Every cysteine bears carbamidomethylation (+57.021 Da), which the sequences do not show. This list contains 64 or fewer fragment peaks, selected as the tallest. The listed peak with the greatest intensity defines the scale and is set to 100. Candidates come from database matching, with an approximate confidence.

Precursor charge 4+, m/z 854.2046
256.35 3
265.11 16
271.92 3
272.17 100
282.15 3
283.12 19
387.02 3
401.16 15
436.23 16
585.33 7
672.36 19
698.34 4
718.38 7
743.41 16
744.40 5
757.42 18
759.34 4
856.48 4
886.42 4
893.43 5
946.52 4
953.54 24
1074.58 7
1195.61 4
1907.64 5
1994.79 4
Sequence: LGPLTFQPVPFSQQGNPIMSTVAFLASVVDPR 90%
Mods: none; Elemental formula: C157H245N39O44S; Monoisotopic mass: 3412.7853 Da; Precursor mass error: +1.2 ppm; Intensity explained: 61%; Cleavages seen: 8 of 31; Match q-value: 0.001; Measured neutral mass: 3412.789 Da; Residues whose order the peaks leave open: L1-Q7, P8-V9, P10-V22, A23-F24, V28-D30, P31-R32
Peak labels:
mz,ion
272.17,y2
585.33,y5
672.36,y6
743.41,y7
856.48,y8
1074.58,y10
757.42,b7
953.54,b9

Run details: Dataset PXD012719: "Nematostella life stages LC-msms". The analysed material came from Nematostella vectensis. Protease used: trypsin. Mass spectrometer: Q Exactive. Fragmentation method: HCD.